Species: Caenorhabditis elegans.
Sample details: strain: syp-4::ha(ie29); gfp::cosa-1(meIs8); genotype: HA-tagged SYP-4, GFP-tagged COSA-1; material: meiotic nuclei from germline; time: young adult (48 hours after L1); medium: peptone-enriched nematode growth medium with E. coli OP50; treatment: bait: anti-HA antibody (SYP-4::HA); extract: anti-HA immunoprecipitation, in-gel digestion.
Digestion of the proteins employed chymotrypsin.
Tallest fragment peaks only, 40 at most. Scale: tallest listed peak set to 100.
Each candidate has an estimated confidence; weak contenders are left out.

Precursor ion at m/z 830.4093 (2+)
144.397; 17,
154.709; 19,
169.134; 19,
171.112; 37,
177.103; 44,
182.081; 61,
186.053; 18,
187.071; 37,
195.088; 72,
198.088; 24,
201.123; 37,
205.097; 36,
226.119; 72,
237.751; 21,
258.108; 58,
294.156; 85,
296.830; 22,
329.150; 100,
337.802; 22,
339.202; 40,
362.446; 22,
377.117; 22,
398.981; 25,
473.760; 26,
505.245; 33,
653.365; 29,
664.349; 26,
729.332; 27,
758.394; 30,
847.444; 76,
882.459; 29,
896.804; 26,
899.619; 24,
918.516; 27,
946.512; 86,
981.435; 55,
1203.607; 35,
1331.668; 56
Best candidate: GHVPQIGSAVAGEAGFY
Confidence: 0.90
Formula: C75H110N20O23
Calculated monoisotopic mass: 1658.8053 Da
Organism: Caenorhabditis elegans
Neutral mass: 1658.804 Da
Marked peaks:
internal IG: 171.112
internal GF-CO: 177.103
y1: 182.081
internal GE: 187.071
b2: 195.088
internal GF: 205.097
internal PQ: 226.119
internal AGE: 258.108
b3: 294.156
y2: 329.150
internal PQI: 339.202
b10 2+: 473.760
b8-H2O: 758.394
b9: 847.444
a10: 918.516
b10: 946.512
b13: 1203.607
b15: 1331.668